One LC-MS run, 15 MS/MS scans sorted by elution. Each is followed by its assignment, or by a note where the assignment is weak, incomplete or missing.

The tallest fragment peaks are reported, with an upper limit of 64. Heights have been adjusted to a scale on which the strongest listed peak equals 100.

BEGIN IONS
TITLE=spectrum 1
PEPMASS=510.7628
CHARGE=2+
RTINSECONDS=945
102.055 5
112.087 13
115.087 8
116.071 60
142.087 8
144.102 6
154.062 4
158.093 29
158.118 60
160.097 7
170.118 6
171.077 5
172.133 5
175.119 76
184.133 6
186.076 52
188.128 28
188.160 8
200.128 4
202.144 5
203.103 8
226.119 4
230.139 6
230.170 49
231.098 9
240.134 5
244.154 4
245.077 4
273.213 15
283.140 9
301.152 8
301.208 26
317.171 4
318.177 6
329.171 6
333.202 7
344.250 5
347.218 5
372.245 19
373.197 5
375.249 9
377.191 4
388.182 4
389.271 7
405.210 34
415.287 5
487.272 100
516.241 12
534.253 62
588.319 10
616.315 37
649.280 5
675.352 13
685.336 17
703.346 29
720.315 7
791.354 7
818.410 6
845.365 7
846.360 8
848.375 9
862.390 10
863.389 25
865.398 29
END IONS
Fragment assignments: 102.055 (immonium E); 112.087 (immonium R-NH3); 158.093 (y(1)-NH3); 175.119 (y(1)); 203.103 (internal-SE[Methyl]-CO); 230.170 (whole tag); 231.098 (internal-SE[Methyl]); 245.077 (internal-DE); 273.213 (a(1)); 301.152 (y(2)-NH3); 301.208 (b(1)); 318.177 (y(2)); 344.250 (a(2)); 372.245 (b(2)); 388.182 (y(3)-NH3); 405.210 (y(3)); 487.272 (b(3)); 516.241 (y(4)-H2O); 534.253 (y(4)); 588.319 (a(4)); 616.315 (b(4)); 649.280 (y(5)); 675.352 (a(5)); 685.336 (b(5)-H2O); 703.346 (b(5)); 720.315 (y(6))
Peptide call: [TMT6plex]-AADESE[Methyl]R, probability 90%

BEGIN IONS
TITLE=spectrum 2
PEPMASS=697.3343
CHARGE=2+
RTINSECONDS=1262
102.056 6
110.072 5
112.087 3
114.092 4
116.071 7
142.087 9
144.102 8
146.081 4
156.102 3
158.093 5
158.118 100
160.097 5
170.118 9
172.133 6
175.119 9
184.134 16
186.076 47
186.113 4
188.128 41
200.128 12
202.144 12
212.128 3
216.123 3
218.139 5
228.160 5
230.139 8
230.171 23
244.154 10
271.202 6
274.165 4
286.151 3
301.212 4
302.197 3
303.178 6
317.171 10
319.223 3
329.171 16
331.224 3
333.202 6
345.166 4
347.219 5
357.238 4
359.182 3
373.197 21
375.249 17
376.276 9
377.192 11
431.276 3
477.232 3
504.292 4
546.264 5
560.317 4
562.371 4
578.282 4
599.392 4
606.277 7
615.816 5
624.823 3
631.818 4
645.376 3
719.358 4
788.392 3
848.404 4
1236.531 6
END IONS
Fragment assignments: 102.056 (immonium E); 112.087 (immonium R-NH3); 158.093 (y(1)-NH3); 175.119 (y(1)); 230.171 (whole tag); 286.151 (y(3)-NH3); 303.178 (y(3)); 477.232 (b(2)); 546.264 (y(5)); 578.282 (a(3)); 606.277 (b(3)); 719.358 (b(4)); 788.392 (y(7)); 848.404 (b(5))
Peptide call: [TMT6plex]-SC[Carbamidomethyl]EIENEAGR, probability 80% / anything else, probability 20%

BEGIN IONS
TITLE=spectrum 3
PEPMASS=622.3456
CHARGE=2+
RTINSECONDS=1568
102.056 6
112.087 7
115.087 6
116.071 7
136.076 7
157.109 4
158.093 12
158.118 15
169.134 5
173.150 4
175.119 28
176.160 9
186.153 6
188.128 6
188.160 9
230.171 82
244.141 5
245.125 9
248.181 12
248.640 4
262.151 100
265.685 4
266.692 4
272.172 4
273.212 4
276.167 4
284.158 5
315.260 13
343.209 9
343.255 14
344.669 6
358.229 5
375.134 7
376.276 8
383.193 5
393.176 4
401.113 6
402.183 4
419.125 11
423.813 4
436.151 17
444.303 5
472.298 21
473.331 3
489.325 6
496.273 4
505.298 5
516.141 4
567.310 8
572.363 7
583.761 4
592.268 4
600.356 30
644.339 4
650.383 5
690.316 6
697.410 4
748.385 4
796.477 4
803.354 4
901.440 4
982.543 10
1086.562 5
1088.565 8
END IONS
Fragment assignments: 102.056 (immonium E); 112.087 (immonium R-NH3); 157.109 (y(1)-H2O); 158.093 (y(1)-NH3); 175.119 (y(1)); 230.171 (whole tag); 244.141 (y(2)-H2O); 245.125 (y(2)-NH3); 262.151 (y(2)); 315.260 (a(1)); 343.255 (b(1)); 383.193 (internal-PVAN[Deamidated]); 444.303 (a(2)); 472.298 (b(2)); 572.363 (a(3)); 600.356 (b(3)); 644.339 (y(6)); 697.410 (b(4)); 796.477 (b(5)); 901.440 (y(8)); 982.543 (b(7))
Peptide call: [TMT6plex]-IEQPVAN[Deamidated]SR, probability 99%

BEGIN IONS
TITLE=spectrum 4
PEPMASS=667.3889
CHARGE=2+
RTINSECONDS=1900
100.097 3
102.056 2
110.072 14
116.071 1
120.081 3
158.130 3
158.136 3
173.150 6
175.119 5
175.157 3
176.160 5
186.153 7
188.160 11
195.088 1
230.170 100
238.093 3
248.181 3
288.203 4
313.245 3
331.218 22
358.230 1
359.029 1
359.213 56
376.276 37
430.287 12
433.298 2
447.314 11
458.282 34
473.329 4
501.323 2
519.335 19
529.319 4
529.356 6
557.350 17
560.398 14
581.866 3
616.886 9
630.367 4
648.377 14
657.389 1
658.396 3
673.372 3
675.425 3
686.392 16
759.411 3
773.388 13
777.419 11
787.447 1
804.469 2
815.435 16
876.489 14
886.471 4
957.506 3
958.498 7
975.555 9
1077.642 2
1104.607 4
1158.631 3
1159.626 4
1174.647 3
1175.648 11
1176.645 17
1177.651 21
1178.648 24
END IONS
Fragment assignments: 102.056 (immonium E); 230.170 (whole tag); 331.218 (a(1)); 359.213 (b(1)); 376.276 (y(1)); 430.287 (a(2)); 458.282 (b(2)); 501.323 (y(2)-H2O); 519.335 (y(2)); 529.356 (a(3)); 557.350 (b(3)); 630.367 (y(3)-H2O); 648.377 (y(3)); 658.396 (a(4)); 686.392 (b(4)); 759.411 (y(4)-H2O); 777.419 (y(4)); 815.435 (b(5)); 876.489 (y(5)); 958.498 (b(6)); 975.555 (y(6))
Peptide call: [TMT6plex]-EVVEEE[Methyl]K[TMT6plex], probability 90%

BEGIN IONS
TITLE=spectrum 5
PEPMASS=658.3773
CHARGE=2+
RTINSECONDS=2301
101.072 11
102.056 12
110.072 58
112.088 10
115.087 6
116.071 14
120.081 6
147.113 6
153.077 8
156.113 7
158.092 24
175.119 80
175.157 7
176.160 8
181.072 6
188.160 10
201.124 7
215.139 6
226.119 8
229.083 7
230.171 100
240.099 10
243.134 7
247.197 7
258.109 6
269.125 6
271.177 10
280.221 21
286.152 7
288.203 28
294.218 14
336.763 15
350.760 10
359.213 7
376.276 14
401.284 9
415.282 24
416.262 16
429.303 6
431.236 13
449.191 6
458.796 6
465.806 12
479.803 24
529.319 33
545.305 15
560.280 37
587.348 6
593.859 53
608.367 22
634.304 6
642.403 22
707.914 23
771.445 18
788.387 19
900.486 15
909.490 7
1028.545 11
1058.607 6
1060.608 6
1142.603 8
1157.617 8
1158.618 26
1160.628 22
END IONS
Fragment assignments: 101.072 (immonium Q); 102.056 (immonium E); 112.088 (immonium R-NH3); 158.092 (y(1)-NH3); 175.119 (y(1)); 230.171 (whole tag); 271.177 (y(2)-NH3); 288.203 (y(2)); 416.262 (y(3)); 529.319 (b(2)); 545.305 (y(4)); 642.403 (b(3)); 771.445 (b(4)); 900.486 (b(5)); 1028.545 (b(6))
Peptide call: [TMT6plex]-AK[Succinyl]LEEQLR, probability 90%

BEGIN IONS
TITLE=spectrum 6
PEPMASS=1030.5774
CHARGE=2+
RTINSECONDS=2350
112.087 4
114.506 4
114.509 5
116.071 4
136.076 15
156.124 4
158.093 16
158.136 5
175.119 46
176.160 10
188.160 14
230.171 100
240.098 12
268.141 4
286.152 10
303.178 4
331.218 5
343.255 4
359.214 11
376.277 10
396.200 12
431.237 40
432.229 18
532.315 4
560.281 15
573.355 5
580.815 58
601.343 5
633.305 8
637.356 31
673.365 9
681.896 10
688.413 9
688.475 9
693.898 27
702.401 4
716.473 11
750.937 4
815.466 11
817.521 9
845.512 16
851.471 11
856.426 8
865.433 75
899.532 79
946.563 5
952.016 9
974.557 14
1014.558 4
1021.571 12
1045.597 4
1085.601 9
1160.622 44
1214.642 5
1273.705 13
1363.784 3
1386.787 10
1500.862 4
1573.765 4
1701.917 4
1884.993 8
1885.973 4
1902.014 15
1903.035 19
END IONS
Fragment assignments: 112.087 (immonium R-NH3); 158.093 (y(1)-NH3); 175.119 (y(1)); 230.171 (whole tag); 286.152 (y(2)-NH3); 303.178 (y(2)); 331.218 (a(1)); 359.214 (b(1)); 431.237 (y(3)); 560.281 (y(4)); 580.815 (b(6) 2+); 637.356 (b(7) 2+); 673.365 (y(5)); 688.475 (a(2)); 693.898 (b(8) 2+); 716.473 (b(2)); 817.521 (a(3)); 845.512 (b(3)); 899.532 (y(7)); 946.563 (a(4)); 974.557 (b(4)); 1014.558 (y(8)); 1021.571 (p-NH3 2+); 1045.597 (b(5)); 1085.601 (y(9)); 1160.622 (b(6)); 1214.642 (y(10)); 1273.705 (b(7)); 1386.787 (b(8))
Peptide call: [TMT6plex]-EK[TMT6plex]EEADLLLEQQR with an M+1 precursor, probability 99%

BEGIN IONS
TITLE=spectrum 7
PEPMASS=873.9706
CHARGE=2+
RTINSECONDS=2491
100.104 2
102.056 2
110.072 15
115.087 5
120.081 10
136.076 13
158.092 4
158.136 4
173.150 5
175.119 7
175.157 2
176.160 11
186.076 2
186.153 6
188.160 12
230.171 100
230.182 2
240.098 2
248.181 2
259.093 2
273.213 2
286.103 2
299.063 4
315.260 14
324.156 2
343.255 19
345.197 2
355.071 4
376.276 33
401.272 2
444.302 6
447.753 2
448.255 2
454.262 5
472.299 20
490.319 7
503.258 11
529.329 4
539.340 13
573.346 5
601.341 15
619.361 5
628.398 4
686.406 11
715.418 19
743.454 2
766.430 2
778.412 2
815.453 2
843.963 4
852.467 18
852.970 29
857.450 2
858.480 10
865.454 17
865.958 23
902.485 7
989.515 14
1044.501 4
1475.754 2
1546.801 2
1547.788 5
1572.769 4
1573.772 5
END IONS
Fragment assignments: 102.056 (immonium E); 120.081 (immonium F); 136.076 (immonium Y); 230.171 (whole tag); 315.260 (a(1)); 343.255 (b(1)); 376.276 (y(1)); 444.302 (a(2)); 472.299 (b(2)); 539.340 (y(2)); 573.346 (a(3)); 601.341 (b(3)); 686.406 (y(3)); 815.453 (y(4)); 902.485 (y(5)); 989.515 (y(6))
Peptide call: [TMT6plex]-LEERSSEFYK[TMT6plex] with an M+1 precursor, probability 90%

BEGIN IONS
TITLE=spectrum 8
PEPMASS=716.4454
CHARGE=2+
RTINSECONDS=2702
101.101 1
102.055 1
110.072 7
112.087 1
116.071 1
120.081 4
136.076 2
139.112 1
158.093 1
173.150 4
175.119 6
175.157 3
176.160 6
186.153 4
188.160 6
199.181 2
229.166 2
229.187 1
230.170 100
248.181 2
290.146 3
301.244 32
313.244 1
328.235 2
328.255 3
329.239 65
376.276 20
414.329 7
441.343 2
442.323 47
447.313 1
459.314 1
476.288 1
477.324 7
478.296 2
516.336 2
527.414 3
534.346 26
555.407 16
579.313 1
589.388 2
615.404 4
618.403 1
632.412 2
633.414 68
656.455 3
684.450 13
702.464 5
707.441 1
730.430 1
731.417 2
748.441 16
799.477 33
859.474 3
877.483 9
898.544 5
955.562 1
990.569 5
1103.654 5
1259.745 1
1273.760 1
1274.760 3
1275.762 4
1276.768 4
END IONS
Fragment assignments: 102.055 (immonium E); 230.170 (whole tag); 301.244 (a(1)); 329.239 (b(1)); 376.276 (y(1)); 414.329 (a(2)); 442.323 (b(2)); 459.314 (y(2)-H2O); 477.324 (y(2)); 516.336 (y(3)-H2O); 527.414 (a(3)); 534.346 (y(3)); 555.407 (b(3)); 615.404 (y(4)-H2O); 633.414 (y(4)); 656.455 (a(4)); 684.450 (b(4)); 707.441 (p-H2O 2+); 730.430 (y(5)-H2O); 731.417 (y(5)-NH3); 748.441 (y(5)); 799.477 (b(5)); 859.474 (y(6)-H2O); 877.483 (y(6)); 898.544 (b(6)); 955.562 (b(7)); 990.569 (y(7)); 1103.654 (y(8))
Peptide call: [TMT6plex]-VIIEN[Deamidated]VGTK[TMT6plex], probability 99%

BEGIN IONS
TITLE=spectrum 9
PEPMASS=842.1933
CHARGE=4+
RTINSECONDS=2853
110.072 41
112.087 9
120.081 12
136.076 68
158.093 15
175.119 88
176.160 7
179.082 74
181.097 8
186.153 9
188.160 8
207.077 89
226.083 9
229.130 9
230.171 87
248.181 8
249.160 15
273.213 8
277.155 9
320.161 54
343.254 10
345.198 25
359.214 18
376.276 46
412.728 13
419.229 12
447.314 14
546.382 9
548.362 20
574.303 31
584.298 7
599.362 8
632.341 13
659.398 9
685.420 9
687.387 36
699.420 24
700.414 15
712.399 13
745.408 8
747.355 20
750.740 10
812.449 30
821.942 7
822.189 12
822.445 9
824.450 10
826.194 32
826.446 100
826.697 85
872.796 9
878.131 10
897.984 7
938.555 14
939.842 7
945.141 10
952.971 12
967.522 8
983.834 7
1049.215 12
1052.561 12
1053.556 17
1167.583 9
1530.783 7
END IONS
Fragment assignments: 110.072 (immonium H); 112.087 (immonium R-NH3); 158.093 (y(1)-NH3); 175.119 (y(1)); 230.171 (whole tag); 345.198 (b(1)); 412.728 (b(5) 2+); 574.303 (b(3)); 584.298 (b(8) 2+); 659.398 (a(4)); 687.387 (b(4)); 745.408 (b(11)-H2O 2+); 824.450 (b(5)); 826.194 (p-CH4SO 4+); 826.446 (p-CH4SO 4+ 13C); 826.697 (p-CH4SO 4+ 13C2); 878.131 (b(19) 3+); 952.971 (b(15) 2+); 1052.561 (b(7)); 1167.583 (b(8))
Peptide call: [TMT6plex]-DTQLHLDDALRGQDD[Dehydrated]LK[TMT6plex]EQLAM[Oxidation]VER, probability 15% / [TMT6plex]-DTQLHLDDALRGQD[Dehydrated]DLK[TMT6plex]EQLAM[Oxidation]VER, probability 15% / anything else, probability 70%
Localization is not certain.

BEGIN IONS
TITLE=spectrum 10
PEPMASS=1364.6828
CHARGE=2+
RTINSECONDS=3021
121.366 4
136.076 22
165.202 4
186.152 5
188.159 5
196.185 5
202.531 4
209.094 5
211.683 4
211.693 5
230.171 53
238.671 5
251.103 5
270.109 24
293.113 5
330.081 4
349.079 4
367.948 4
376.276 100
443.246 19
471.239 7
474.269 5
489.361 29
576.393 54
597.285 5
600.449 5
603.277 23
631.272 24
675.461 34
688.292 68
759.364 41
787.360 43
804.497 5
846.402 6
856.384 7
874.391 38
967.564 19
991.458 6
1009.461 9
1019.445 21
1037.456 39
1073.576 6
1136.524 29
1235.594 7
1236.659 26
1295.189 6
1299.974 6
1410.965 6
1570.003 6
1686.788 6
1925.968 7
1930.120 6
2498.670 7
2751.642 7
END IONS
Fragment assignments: 136.076 (immonium Y); 230.171 (whole tag); 251.103 (internal-SY); 270.109 (internal-PGD); 293.113 (internal-YE); 376.276 (y(1)); 443.246 (a(3)); 471.239 (b(3)); 489.361 (y(2)); 576.393 (y(3)); 603.277 (a(4)); 631.272 (b(4)); 675.461 (y(4)); 688.292 (b(5)); 759.364 (a(6)); 787.360 (b(6)); 804.497 (y(5)); 846.402 (a(7)); 856.384 (b(7)-H2O); 874.391 (b(7)); 967.564 (y(6)); 1009.461 (a(8)); 1019.445 (b(8)-H2O); 1037.456 (b(8)); 1136.524 (b(9)); 1235.594 (b(10)); 1236.659 (y(9))
Peptide call: [TMT6plex]-D[Dehydrated]GSC[Carbamidomethyl]GVSYVVQEPGDYEVSIK[TMT6plex], probability 60% / [TMT6plex]-DGS[Dehydrated]C[Carbamidomethyl]GVSYVVQEPGDYEVSIK[TMT6plex], probability 30%
Localization is not certain.

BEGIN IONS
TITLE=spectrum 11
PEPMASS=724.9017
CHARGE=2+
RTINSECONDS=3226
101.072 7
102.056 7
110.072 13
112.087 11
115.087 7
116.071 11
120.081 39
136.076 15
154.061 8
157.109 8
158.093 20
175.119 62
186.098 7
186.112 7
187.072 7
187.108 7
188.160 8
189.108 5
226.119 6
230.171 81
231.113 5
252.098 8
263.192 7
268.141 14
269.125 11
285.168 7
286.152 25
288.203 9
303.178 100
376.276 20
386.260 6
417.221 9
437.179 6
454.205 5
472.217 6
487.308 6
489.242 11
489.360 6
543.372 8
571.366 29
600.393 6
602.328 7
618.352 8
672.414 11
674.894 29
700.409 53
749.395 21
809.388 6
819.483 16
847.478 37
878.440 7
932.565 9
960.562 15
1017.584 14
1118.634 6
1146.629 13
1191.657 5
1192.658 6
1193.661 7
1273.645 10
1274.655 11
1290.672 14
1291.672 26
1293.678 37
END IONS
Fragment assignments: 101.072 (immonium Q); 102.056 (immonium E); 112.087 (immonium R-NH3); 120.081 (immonium F); 157.109 (y(1)-H2O); 158.093 (y(1)-NH3); 175.119 (y(1)); 187.072 (internal-GE); 230.171 (whole tag); 285.168 (y(2)-H2O); 286.152 (y(2)-NH3); 303.178 (y(2)); 472.217 (y(4)-NH3); 489.242 (y(4)); 543.372 (a(2)); 571.366 (b(2)); 602.328 (y(5)); 672.414 (a(3)); 700.409 (b(3)); 749.395 (y(6)); 819.483 (a(4)); 847.478 (b(4)); 878.440 (y(7)); 932.565 (a(5)); 960.562 (b(5)); 1017.584 (b(6)); 1118.634 (a(7)); 1146.629 (b(7))
Peptide call: [TMT6plex]-LK[Succinyl]EFLGEQR, probability 90%

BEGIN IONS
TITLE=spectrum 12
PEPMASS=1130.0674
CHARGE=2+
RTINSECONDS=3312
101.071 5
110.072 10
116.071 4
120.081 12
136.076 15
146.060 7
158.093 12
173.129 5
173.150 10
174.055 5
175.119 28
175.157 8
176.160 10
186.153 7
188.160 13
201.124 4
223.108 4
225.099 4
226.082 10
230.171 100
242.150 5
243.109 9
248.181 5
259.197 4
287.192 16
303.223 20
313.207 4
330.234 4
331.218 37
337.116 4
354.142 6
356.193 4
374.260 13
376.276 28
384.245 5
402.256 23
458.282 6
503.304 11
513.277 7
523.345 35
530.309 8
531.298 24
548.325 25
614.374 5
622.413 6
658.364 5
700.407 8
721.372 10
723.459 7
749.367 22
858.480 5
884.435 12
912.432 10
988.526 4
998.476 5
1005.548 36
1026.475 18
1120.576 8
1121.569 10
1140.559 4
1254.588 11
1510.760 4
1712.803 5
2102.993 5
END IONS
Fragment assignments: 101.071 (immonium Q); 120.081 (immonium F); 136.076 (immonium Y); 158.093 (y(1)-NH3); 173.129 (internal-SL-CO); 175.119 (y(1)); 201.124 (internal-SL); 230.171 (whole tag); 242.150 (internal-LQ); 243.109 (internal-QN); 303.223 (a(1)); 331.218 (b(1)); 356.193 (internal-LQN); 374.260 (a(2)); 384.245 (b(2)-H2O); 402.256 (b(2)); 503.304 (a(3)); 530.309 (y(4)); 531.298 (b(3)); 658.364 (y(5)); 721.372 (a(4)); 749.367 (b(4)); 858.480 (y(7)); 884.435 (a(5)); 912.432 (b(5)); 988.526 (y(8)-NH3); 998.476 (a(6)); 1005.548 (y(8)); 1026.475 (b(6)); 1120.576 (y(9)); 1254.588 (b(8)); 1510.760 (y(12)); 1712.803 (b(12)-NH3)
Peptide call: [TMT6plex]-TAEW[Dioxidation]YNIDFSLQNQLR, probability 90%

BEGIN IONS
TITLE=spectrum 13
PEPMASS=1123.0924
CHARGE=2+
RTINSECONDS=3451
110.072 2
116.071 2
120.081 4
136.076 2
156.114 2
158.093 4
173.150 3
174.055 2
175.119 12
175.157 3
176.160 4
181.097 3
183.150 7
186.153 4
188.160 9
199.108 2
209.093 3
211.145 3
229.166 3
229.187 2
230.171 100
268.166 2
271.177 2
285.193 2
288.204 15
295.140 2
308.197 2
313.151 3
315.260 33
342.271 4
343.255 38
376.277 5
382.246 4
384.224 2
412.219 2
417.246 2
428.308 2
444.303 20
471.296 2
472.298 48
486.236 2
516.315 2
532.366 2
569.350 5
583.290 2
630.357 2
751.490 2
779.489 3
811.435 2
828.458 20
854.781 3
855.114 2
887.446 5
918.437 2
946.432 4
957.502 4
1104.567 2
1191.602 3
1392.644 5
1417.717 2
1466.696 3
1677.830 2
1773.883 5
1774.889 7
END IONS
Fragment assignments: 120.081 (immonium F); 158.093 (y(1)-NH3); 175.119 (y(1)); 181.097 (internal-PT-H2O); 183.150 (internal-PL-CO); 199.108 (internal-PT); 211.145 (internal-PL); 230.171 (whole tag); 268.166 (internal-PLG); 271.177 (y(2)-NH3); 288.204 (y(2)); 295.140 (internal-PTN-H2O); 308.197 (internal-PPL); 313.151 (internal-PTN); 315.260 (a(1)); 343.255 (b(1)); 412.219 (internal-PTNV); 417.246 (y(3)); 444.303 (a(2)); 472.298 (b(2)); 486.236 (internal-PLGW[Dioxidation]); 516.315 (y(4)); 569.350 (b(3)); 583.290 (internal-PPLGW[Dioxidation]); 630.357 (y(5)); 751.490 (a(5)); 779.489 (b(5)); 811.435 (y(7)-NH3); 828.458 (y(7)); 887.446 (y(15) 2+); 957.502 (y(8)); 1104.567 (y(9)); 1191.602 (y(10)); 1392.644 (y(11)-NH3); 1417.717 (b(10)); 1466.696 (y(12)); 1773.883 (y(15)); 1774.889 (y(15) 13C)
Peptide call: [TMT6plex]-IEPPLGW[Dioxidation]SFEPTNVELR, probability 90%

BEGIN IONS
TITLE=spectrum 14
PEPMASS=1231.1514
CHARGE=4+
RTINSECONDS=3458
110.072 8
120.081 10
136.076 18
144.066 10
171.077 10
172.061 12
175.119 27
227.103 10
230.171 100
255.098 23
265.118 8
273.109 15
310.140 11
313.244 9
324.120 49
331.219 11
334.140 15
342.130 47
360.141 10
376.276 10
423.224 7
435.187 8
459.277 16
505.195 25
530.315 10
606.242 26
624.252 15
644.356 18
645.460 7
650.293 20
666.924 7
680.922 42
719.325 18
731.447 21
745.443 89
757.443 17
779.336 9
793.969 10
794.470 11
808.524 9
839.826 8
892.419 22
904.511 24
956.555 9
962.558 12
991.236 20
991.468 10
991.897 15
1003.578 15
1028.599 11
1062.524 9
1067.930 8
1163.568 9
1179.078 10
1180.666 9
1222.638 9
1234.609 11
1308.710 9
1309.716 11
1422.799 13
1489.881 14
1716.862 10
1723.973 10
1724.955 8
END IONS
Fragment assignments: 120.081 (immonium F); 175.119 (y(1)); 230.171 (whole tag); 331.219 (b(1)); 423.224 (internal-EPPV); 459.277 (b(2)); 530.315 (b(3)); 644.356 (b(4)); 650.293 (y(5)); 680.922 (b(8) 2+); 745.443 (b(9) 2+); 757.443 (b(5)); 779.336 (y(6)); 793.969 (b(10) 2+); 794.470 (b(10) 2+ 13C); 839.826 (b(16) 3+); 892.419 (y(7)); 904.511 (b(6)); 956.555 (b(13) 2+); 991.236 (b(20) 3+); 1003.578 (b(7)); 1062.524 (y(9)); 1163.568 (y(10)); 1234.609 (y(11)); 1489.881 (b(9))
Peptide call: [TMT6plex]-TQANLFVK[TMT6plex]EPPVEFTK[TMT6plex]PLEDQTVEEEATAVLEC[Carbamidomethyl]EVSR with an M+1 precursor, probability 85% / [TMT6plex]-TQANLFVK[TMT6plex]EPPVEFTK[TMT6plex]PLEDQ[Deamidated]TVEEEATAVLEC[Carbamidomethyl]EVSR, probability 10%
The 1 Da shift has two readings: isotope or deamidation.

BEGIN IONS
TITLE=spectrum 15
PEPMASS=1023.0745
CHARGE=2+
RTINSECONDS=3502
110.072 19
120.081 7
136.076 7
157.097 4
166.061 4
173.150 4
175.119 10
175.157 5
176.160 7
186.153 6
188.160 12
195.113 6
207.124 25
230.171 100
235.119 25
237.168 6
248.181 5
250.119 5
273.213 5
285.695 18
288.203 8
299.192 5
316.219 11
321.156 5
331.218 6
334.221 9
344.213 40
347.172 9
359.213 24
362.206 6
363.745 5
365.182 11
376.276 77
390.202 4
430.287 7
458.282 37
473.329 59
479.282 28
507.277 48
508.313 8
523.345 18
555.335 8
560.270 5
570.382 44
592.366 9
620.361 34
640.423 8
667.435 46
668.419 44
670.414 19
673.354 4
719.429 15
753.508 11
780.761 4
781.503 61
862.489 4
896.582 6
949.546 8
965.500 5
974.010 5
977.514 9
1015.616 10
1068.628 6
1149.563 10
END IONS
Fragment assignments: 120.081 (immonium F); 136.076 (immonium Y); 230.171 (whole tag); 316.219 (a(1)); 344.213 (b(1)); 376.276 (y(1)); 479.282 (a(2)); 507.277 (b(2)); 523.345 (y(2)); 592.366 (a(3)); 620.361 (b(3)); 670.414 (y(3)); 719.429 (b(4)); 862.489 (b(5)); 896.582 (y(5)); 977.514 (b(6)); 1068.628 (y(7)); 1149.563 (b(8))
Peptide call: [TMT6plex]-NYIVE[Methyl]DGDIIFFK[TMT6plex], probability 90%

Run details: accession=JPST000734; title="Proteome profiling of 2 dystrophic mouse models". The analysed material came from Mus musculus. Sample conditions: strain: C57BL/6 background; material: tibialis anterior muscle; health: mixed: healthy and Duchenne muscular dystrophy models; multiplexed genotypes: wild type, mdx, mdx52 (3 mice each); fraction: IEF fraction 32. Digested with trypsin. The instrument in this experiment was Q Exactive; ions were fragmented by HCD.